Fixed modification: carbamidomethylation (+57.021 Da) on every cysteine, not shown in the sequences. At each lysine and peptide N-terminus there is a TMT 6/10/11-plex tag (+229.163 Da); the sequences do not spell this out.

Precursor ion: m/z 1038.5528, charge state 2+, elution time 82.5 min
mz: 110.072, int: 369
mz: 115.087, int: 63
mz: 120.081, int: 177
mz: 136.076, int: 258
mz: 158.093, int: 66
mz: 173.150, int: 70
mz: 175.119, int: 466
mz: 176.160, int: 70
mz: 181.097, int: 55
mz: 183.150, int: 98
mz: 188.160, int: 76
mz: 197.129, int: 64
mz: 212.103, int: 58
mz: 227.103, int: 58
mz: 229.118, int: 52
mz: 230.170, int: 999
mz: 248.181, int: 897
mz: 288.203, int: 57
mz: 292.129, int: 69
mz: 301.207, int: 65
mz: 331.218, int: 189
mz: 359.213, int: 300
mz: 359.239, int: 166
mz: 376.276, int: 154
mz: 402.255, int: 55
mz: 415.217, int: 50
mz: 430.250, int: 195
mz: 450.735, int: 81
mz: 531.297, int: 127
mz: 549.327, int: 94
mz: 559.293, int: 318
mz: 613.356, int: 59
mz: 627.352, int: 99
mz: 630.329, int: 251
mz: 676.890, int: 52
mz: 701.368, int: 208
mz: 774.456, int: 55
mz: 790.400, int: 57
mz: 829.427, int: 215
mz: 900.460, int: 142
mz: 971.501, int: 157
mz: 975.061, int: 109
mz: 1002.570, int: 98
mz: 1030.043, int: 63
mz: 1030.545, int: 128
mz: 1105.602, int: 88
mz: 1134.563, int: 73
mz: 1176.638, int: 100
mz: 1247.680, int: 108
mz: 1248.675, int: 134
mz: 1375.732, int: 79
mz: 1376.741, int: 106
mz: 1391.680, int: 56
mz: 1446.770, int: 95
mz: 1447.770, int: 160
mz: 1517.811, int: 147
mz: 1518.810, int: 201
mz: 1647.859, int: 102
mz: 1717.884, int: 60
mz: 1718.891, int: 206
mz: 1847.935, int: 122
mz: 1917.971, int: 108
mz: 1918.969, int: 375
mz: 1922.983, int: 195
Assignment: EAEAAQAAYQQVVEALR
Posterior probability: 0.99
Mods: only the fixed ones | Molecular formula: C87[13C]4H147N24[15N]O30 | Precursor mass error: +2.9 ppm | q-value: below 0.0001 | Measured neutral mass: 2075.091 Da | Order not fixed by the main ion series: Q10-E14
Marked peaks: 136.08 is Imm-Y, 158.09 is y1-NH3, 175.12 is y1, 230.17 is whole tag, 288.20 is y2, 331.22 is a1, 359.21 is b1, 359.24 is y3, 402.26 is a2, 430.25 is b2, 531.30 is a3, 559.29 is b3, 630.33 is b4, 701.37 is b5, 829.43 is b6, 900.46 is b7, 971.50 is b8, 1030.04 is prec-NH3^2, 1030.55 is prec-NH3^2 iso1, 1105.60 is y9, 1134.56 is b9, 1176.64 is y10, 1247.68 is y11, 1248.68 is y11 iso1, 1375.73 is y12, 1376.74 is y12 iso1, 1446.77 is y13, 1447.77 is y13 iso1, 1517.81 is y14, 1518.81 is y14 iso1

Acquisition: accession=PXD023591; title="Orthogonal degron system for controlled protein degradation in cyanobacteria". The sample under study is from Synechococcus elongatus PCC 7942 = FACHB-805. Sample details: strain: PCC 7942; method: TMT labelling, nanoLC-MS/MS Q Exactive HF-X, HCD DDA; mixed conditions: uninduced, 2 h induced, 4 h induced degron system (3 replicates each). Digestion was done with trypsin.